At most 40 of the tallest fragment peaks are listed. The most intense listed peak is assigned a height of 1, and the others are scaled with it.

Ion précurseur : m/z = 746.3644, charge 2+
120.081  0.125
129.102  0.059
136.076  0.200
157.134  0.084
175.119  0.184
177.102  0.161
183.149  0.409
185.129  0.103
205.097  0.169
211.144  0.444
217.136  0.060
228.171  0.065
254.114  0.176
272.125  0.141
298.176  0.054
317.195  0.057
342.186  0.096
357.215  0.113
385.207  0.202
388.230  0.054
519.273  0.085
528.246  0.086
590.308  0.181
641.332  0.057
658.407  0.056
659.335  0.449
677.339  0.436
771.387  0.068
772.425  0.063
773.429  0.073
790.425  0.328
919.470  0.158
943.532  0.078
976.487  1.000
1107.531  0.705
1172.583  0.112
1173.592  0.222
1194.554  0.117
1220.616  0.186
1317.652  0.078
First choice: SSPLMGELSAMAAAR (prob. 99%)
Modifications: none; Chemical formula: C61H106N18O21S2; Calculated monoisotopic mass: 1490.7221 Da; Precursor error: -5.3 ppm; Cleavages seen: 12 of 14; Organism: Paracoccus denitrificans
Assigned peaks:
175.119: y1
183.149: int(PL-CO)
211.144: int(PL)
254.114: b3-H2O
272.125: b3
298.176: int(SPL)
317.195: y3
342.186: int(PLM)
357.215: a4
385.207: b4
388.230: y4
519.273: y5
528.246: int(PLMGE)
590.308: y6
641.332: int(PLMGEL)
659.335: y13(2+)
677.339: y7
790.425: y8
919.470: y9
976.487: y10
1107.531: y11
1220.616: y12
1317.652: y13

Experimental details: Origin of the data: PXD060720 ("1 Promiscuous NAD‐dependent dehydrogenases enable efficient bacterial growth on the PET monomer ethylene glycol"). Sample organism: Paracoccus denitrificans SD1. Cell pellets lysed in detergent with heat and sonication, reduced (TCEP), alkylated (iodoacetamide), SP3 cleanup and tryptic digest, C18 desalting; nanoLC C18 reversed-phase, Orbitrap, data-independent acquisition. Experimental condition: material: cells. Digest: trypsin. Fragmentation by HCD; spectra measured on Orbitrap Exploris 480.